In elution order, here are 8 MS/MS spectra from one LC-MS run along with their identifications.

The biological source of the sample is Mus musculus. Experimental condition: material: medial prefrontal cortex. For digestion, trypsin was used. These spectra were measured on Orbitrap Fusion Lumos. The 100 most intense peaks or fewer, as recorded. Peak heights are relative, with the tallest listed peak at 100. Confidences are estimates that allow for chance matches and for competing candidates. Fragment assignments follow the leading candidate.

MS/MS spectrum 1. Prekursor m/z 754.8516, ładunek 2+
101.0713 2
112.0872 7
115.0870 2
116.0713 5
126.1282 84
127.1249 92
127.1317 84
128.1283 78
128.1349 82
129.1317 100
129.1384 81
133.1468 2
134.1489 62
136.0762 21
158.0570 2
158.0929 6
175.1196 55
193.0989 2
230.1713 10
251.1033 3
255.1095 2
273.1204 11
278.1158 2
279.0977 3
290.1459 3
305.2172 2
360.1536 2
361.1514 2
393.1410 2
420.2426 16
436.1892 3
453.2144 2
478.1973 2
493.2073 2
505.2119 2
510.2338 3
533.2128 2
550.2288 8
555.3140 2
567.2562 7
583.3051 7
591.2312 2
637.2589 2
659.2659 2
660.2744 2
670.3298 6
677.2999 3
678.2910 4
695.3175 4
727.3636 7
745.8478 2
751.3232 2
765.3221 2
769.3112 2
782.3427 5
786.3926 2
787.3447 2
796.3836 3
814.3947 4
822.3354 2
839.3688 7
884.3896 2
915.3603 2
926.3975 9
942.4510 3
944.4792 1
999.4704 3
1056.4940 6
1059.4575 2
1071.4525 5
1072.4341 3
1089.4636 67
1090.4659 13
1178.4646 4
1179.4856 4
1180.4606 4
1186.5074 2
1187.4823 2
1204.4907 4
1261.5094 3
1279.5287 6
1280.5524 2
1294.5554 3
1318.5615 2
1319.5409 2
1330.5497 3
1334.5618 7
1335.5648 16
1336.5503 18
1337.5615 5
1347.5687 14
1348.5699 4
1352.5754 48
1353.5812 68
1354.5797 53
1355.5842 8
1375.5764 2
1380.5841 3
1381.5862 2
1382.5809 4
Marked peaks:
175.1196  y1 +R
290.1459  y2 +D
453.2144  y3 +Y
510.2338  y4 +G
567.2562  y5 +G
695.3175  y6 +Q
782.3427  y7 +S
839.3688  y8 +G
926.3975  y9 +S
1089.4636  y10 +Y
420.2426  b1 +(tmtpro)-D
583.3051  b2 +Y
670.3298  b3 +S
727.3636  b4 +G
814.3947  b5 +S
942.4510  b6 +Q
999.4704  b7 +G
1056.4940  b8 +G
158.0929  y1-NH3
273.1204  y2-NH3
436.1892  y3-NH3
493.2073  y4-NH3
550.2288  y5-NH3
677.2999  y6-H2O
678.2910  y6-NH3
765.3221  y7-NH3
822.3354  y8-NH3
1071.4525  y10-H2O
1072.4341  y10-NH3
796.3836  b5-H2O
555.3140  a2
786.3926  a5
745.8478  prec-H2O 2+
251.1033  YS internal
278.1158  GGY internal
279.0977  YD internal
360.1536  SGSQ internal
393.1410  GGYD internal
101.0713  imm(Q)
112.0872  imm(R-NH3)
136.0762  imm(Y)
305.2172  intact tag
126.1282  reporter ion
127.1249  reporter ion
127.1317  reporter ion
128.1283  reporter ion
128.1349  reporter ion
129.1317  reporter ion
129.1384  reporter ion
133.1468  reporter ion
134.1489  reporter ion
1090.4659  y10 13C
Peptide call: (tmtpro)-DYSGSQGGYDR 99%
Modifications: a TMTpro tag on the N-terminus; Elemental formula: C57[13C]7H94N16[15N]2O24; Protein match: RNA-binding protein 3 (Rbm3, O89086); Organism: Mus musculus

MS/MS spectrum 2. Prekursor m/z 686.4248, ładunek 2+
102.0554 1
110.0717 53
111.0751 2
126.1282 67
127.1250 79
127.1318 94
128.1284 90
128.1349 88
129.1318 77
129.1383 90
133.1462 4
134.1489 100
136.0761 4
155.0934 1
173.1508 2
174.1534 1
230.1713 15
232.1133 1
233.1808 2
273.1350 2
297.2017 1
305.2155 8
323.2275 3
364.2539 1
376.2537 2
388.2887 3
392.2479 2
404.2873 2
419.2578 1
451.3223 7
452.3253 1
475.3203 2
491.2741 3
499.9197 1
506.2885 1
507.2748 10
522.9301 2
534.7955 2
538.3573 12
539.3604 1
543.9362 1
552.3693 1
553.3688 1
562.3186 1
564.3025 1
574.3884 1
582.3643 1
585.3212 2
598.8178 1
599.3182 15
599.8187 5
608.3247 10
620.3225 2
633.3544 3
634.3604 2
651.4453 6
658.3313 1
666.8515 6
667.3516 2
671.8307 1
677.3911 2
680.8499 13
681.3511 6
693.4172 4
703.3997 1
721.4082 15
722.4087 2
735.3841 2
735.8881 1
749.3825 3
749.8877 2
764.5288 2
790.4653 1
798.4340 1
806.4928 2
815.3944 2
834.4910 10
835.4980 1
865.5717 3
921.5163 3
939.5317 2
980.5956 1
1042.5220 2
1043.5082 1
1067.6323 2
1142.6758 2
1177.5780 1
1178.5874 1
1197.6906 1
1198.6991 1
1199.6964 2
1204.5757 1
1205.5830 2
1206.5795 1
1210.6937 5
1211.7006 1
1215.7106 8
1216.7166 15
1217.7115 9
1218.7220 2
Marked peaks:
451.3223  y1 +K(tmtpro)
538.3573  y2 +S
651.4453  y3 +I
764.5288  y4 +L
865.5717  y5 +T
980.5956  y6 +D
392.2479  b1 +(tmtpro)-S
507.2748  b2 +D
608.3247  b3 +T
721.4082  b4 +L
834.4910  b5 +I
921.5163  b6 +S
703.3997  b4-H2O
364.2539  a1
693.4172  a4
806.4928  a5
305.2155  intact tag
126.1282  reporter ion
127.1250  reporter ion
127.1318  reporter ion
128.1284  reporter ion
128.1349  reporter ion
129.1318  reporter ion
129.1383  reporter ion
133.1462  reporter ion
134.1489  reporter ion
452.3253  y1 13C
539.3604  y2 13C
722.4087  b4 13C
835.4980  b5 13C
Peptide call: (tmtpro)-SDTLISK(tmtpro) 99%
Modifications: a TMTpro tag on the N-terminus and a TMTpro tag on K7; Elemental formula: C48[13C]14H108N10[15N]4O19; Protein match: Alpha-2-macroglobulin receptor-associated protein (Lrpap1, P55302); Organism: Mus musculus

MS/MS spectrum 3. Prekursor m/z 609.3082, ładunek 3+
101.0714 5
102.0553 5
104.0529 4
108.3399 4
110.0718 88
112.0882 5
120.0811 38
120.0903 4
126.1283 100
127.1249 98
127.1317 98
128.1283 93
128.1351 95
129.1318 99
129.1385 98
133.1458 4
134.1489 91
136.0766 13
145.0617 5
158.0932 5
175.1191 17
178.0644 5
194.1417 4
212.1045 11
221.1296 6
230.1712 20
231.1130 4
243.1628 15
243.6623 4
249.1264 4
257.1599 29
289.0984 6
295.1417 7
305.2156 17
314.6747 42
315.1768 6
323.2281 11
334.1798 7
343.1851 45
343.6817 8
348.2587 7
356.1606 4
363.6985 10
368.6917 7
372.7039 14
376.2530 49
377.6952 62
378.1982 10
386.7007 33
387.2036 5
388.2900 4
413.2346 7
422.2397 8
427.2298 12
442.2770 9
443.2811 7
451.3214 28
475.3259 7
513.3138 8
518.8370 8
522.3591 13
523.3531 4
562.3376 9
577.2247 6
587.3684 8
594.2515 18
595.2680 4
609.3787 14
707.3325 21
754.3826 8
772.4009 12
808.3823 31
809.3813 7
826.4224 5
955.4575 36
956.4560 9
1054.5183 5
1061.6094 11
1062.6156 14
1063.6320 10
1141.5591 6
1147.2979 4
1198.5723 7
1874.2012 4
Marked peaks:
175.1191  y1 +R
594.2515  y4 +C(cam)QM
707.3325  y5 +L
808.3823  y6 +T
955.4575  y7 +F
1054.5183  y8 +V
1141.5591  y9 +S
1198.5723  y10 +G
376.2530  b1 +(tmtpro)-A
513.3138  b2 +H
257.1599  b2 2+
314.6747  b3 2+ +D
343.1851  b4 2+ +G
772.4009  b5 +S
386.7007  b5 2+
158.0932  y1-NH3
577.2247  y4-NH3
334.1798  b4-H2O 2+
754.3826  b5-H2O
377.6952  b5-H2O 2+
427.2298  b6-H2O 2+
348.2587  a1
145.0617  GS internal
221.1296  FT-CO internal
231.1130  FT-H2O internal
249.1264  FT internal
289.0984  C(cam)Q internal
101.0714  imm(Q)
104.0529  imm(M)
110.0718  imm(H)
112.0882  imm(R-NH3)
120.0811  imm(F)
305.2156  intact tag
126.1283  reporter ion
127.1249  reporter ion
127.1317  reporter ion
128.1283  reporter ion
128.1351  reporter ion
129.1318  reporter ion
129.1385  reporter ion
133.1458  reporter ion
134.1489  reporter ion
315.1768  b3 2+ 13C
378.1982  b5-H2O 2+ 13C
387.2036  b5 2+ 13C
809.3813  y6 13C
956.4560  y7 13C
Peptide call: (tmtpro)-AHDGSVFTLC(cam)QMR 99%
Modifications: a TMTpro tag on the N-terminus and carbamidomethylation on C10; Elemental formula: C71[13C]7H125N21[15N]2O23S2; Protein match: Echinoderm microtubule-associated protein-like 4 (Eml4, Q3UMY5); Organism: Mus musculus

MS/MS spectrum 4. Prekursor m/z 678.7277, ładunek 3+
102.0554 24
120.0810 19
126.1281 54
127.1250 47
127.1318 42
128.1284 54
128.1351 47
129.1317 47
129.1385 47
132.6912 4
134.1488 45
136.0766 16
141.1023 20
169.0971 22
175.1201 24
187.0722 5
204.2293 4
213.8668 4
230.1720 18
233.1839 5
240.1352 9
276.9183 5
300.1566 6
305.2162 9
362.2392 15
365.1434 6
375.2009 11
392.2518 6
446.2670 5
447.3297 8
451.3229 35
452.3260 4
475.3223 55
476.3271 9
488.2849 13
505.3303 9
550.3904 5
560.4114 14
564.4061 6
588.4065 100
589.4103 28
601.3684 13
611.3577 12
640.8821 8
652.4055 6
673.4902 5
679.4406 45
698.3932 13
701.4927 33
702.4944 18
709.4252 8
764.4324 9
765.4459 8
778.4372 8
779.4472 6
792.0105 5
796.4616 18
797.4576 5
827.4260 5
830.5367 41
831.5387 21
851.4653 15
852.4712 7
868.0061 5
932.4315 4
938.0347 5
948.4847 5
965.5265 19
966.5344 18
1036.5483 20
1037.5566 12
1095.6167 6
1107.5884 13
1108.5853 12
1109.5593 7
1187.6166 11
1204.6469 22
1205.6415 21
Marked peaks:
175.1201  y1 +R
375.2009  y3 +AE
488.2849  y4 +L
601.3684  y5 +L
764.4324  y6 +Y
851.4653  y7 +S
1036.5483  y9 +AN
1107.5884  y10 +A
1204.6469  y11 +P
362.2392  b1 +(tmtpro)-G
475.3223  b2 +L
588.4065  b3 +L
701.4927  b4 +I
830.5367  b5 +E
948.4847  y8-NH3
1187.6166  y11-NH3
447.3297  a2
560.4114  a3
141.1023  PA-CO internal
169.0971  PA internal
240.1352  PAA internal
102.0554  imm(E)
136.0766  imm(Y)
305.2162  intact tag
126.1281  reporter ion
127.1250  reporter ion
127.1318  reporter ion
128.1284  reporter ion
128.1351  reporter ion
129.1317  reporter ion
129.1385  reporter ion
134.1488  reporter ion
476.3271  b2 13C
589.4103  b3 13C
702.4944  b4 13C
831.5387  b5 13C
852.4712  y7 13C
1037.5566  y9 13C
1108.5853  y10 13C
1205.6415  y11 13C
Peptide call: (tmtpro)-GLLIEPAANSYLLAER 99%
Modifications: a TMTpro tag on the N-terminus; Elemental formula: C86[13C]7H153N21[15N]2O27; Protein match: Protein-glutamine gamma-glutamyltransferase 2 (Tgm2, P21981); Organism: Mus musculus
Probably co-isolated: (tmtpro)-SLFGSIGEIESC(cam)K(tmtpro) (3+, m/z 679.04): y1 451.3229, b2 505.3303, y2 611.3577, b3 652.4055, b4 709.4252, b5 796.4616, y4 827.4260

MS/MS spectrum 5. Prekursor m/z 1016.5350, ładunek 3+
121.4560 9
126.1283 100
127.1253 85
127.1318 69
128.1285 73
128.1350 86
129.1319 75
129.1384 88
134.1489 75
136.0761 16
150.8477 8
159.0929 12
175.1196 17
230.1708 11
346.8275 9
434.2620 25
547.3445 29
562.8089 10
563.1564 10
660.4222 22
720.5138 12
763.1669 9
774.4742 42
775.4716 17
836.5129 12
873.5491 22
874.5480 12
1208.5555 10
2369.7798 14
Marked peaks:
175.1196  y1 +R
720.5138  y3 +K(tmtpro)I
562.8089  y7 2+
434.2620  b1 +(tmtpro)-E
547.3445  b2 +L
660.4222  b3 +L
774.4742  b4 +N
873.5491  b5 +V
136.0761  imm(Y)
159.0929  imm(W)
126.1283  reporter ion
127.1253  reporter ion
127.1318  reporter ion
128.1285  reporter ion
128.1350  reporter ion
129.1319  reporter ion
129.1384  reporter ion
134.1489  reporter ion
775.4716  b4 13C
874.5480  b5 13C
Peptide call: (tmtpro)-ELLNVIQDYTWEDSSDDK(tmtpro)IR 90%
Modifications: a TMTpro tag on the N-terminus and a TMTpro tag on K18; Elemental formula: C122[13C]14H213N29[15N]4O45; Protein match: VPS35 endosomal protein-sorting factor-like (Vps35l, Q8BWQ6); Organism: Mus musculus

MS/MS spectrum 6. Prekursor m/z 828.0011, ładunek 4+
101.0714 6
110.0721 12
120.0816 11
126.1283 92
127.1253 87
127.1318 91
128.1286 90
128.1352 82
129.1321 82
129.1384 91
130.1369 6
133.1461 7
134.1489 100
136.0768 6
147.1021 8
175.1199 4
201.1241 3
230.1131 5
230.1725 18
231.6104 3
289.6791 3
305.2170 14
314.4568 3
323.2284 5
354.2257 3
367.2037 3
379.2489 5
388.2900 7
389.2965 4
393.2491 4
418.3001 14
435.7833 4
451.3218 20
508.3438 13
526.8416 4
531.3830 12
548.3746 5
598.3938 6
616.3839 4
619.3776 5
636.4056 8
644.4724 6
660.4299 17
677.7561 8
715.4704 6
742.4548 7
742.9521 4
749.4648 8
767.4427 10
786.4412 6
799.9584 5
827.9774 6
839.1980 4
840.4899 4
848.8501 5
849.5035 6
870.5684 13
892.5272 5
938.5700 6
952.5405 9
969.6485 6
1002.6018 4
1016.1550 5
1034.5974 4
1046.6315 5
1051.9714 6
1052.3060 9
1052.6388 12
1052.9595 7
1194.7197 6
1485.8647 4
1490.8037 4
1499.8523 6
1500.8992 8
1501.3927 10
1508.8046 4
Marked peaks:
451.3218  y1 +K(tmtpro)
508.3438  y2 +G
742.4548  y9 2+
418.3001  b1 +(tmtpro)-L
531.3830  b2 +L
660.4299  b3 +E
870.5684  b5 +PL
969.6485  b6 +V
289.6791  y3-NH3 2+
840.4899  y11-NH3 2+
101.0714  imm(Q)
305.2170  intact tag
126.1283  reporter ion
127.1253  reporter ion
127.1318  reporter ion
128.1286  reporter ion
128.1352  reporter ion
129.1321  reporter ion
129.1384  reporter ion
130.1369  reporter ion
133.1461  reporter ion
134.1489  reporter ion
742.9521  y9 2+ 13C
Peptide call: (tmtpro)-LLEPLVTQVTTLVNTSNK(tmtpro)GPSGK(tmtpro) 90%
Modifications: a TMTpro tag on the N-terminus, a TMTpro tag on K18 and a TMTpro tag on K23; Elemental formula: C129[13C]21H257N31[15N]6O44; Protein match: Catenin alpha-2 (Ctnna2, Q61301); Organism: Mus musculus

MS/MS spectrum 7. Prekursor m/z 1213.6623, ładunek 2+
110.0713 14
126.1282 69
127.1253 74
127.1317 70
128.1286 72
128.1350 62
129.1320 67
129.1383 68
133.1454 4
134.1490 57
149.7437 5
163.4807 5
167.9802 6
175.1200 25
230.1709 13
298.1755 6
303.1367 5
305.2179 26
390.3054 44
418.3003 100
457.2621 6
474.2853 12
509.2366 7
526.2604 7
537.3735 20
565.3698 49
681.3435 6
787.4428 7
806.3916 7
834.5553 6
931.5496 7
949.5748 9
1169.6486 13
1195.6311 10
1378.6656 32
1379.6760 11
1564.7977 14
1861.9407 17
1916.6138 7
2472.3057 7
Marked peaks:
175.1200  y1 +R
474.2853  y3 +WL
1564.7977  y13
1861.9407  y16 +PTV
418.3003  b1 +(tmtpro)-L
565.3698  b2 +F
949.5748  b6
457.2621  y3-NH3
390.3054  a1
537.3735  a2
298.1755  PTV internal
305.2179  intact tag
126.1282  reporter ion
127.1253  reporter ion
127.1317  reporter ion
128.1286  reporter ion
128.1350  reporter ion
129.1320  reporter ion
129.1383  reporter ion
133.1454  reporter ion
134.1490  reporter ion
Peptide call: (tmtpro)-LFPTVSVPSNLNYSEWLR 90%
Modifications: a TMTpro tag on the N-terminus; Elemental formula: C107[13C]7H173N25[15N]2O31

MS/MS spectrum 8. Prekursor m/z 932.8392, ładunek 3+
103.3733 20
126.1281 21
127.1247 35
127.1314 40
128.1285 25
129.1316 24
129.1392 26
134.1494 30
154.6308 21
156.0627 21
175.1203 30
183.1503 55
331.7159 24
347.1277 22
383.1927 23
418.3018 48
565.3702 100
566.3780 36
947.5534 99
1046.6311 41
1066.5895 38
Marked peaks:
175.1203  y1 +R
1066.5895  y8
418.3018  b1 +(tmtpro)-I
565.3702  b2 +F
947.5534  b6
1046.6311  b7 +V
383.1927  PIGD internal
126.1281  reporter ion
127.1247  reporter ion
127.1314  reporter ion
128.1285  reporter ion
129.1316  reporter ion
129.1392  reporter ion
134.1494  reporter ion
566.3780  b2 13C
Peptide call: (tmtpro)-IFPIGDVPLETEDLTSWLYQR 90%
Modifications: a TMTpro tag on the N-terminus; Elemental formula: C124[13C]7H199N27[15N]2O38; Protein match: Acyl-CoA:lysophosphatidylglycerol acyltransferase 1 (Lpgat1, Q91YX5); Organism: Mus musculus